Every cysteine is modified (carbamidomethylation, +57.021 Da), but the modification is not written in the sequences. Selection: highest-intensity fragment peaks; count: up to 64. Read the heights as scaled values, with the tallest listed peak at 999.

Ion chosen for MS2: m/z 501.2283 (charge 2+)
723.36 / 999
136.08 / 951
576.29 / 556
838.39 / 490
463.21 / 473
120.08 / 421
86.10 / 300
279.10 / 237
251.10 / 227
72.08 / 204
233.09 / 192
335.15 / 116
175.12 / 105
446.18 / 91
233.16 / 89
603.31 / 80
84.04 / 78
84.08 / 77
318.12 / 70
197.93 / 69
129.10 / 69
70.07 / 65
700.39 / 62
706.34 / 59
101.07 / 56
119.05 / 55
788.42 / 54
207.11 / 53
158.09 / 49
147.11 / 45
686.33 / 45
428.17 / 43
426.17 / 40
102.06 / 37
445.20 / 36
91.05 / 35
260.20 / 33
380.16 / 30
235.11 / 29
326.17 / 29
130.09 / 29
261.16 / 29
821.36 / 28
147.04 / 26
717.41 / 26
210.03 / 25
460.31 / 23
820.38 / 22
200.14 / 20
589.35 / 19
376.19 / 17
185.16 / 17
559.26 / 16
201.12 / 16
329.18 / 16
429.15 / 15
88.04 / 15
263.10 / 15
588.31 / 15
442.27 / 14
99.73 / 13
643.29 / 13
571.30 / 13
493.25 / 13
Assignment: YDFLQCR 99%
Formula: C44H64N12O13S; Calculated monoisotopic mass: 1000.4437 Da; Cleavages seen: 6 of 6; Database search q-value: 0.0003; Observed mass: 1000.442 Da
Fragment assignments: 84.04 -> immonium Q-NH3, 86.10 -> immonium L/I, 88.04 -> immonium D, 101.07 -> immonium Q, 120.08 -> immonium F, 136.08 -> immonium Y, 158.09 -> y1-NH3, 175.12 -> y1, 233.16 -> internal FL-CO, 235.11 -> internal DF-CO, 251.10 -> a2, 261.16 -> internal FL, 263.10 -> internal DF, 279.10 -> b2, 318.12 -> y2-NH3, 335.15 -> y2, 376.19 -> internal DFL, 426.17 -> b3, 445.20 -> y3-H2O, 446.18 -> y3-NH3, 463.21 -> y3, 559.26 -> y4-NH3, 576.29 -> y4, 706.34 -> y5-NH3, 723.36 -> y5, 820.38 -> y6-H2O, 821.36 -> y6-NH3, 838.39 -> y6
Likely interfering peptide: AKELEDVQESLLK, 3+, precursor 501.27. Ions: 147.11 -> y1, 200.14 -> b2, 260.20 -> y2, 329.18 -> b3, 442.27 -> b4, 460.31 -> y4, 571.30 -> b5, 589.35 -> y5, 686.33 -> b6, 717.41 -> y6

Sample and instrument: The sample material stems from Schistosoma mansoni. Sample details: material: esophageal fragment of adult worm; time: adult, 45 days after mouse infection. Enzymatic digestion was performed using trypsin. Spectra from Q Exactive HF.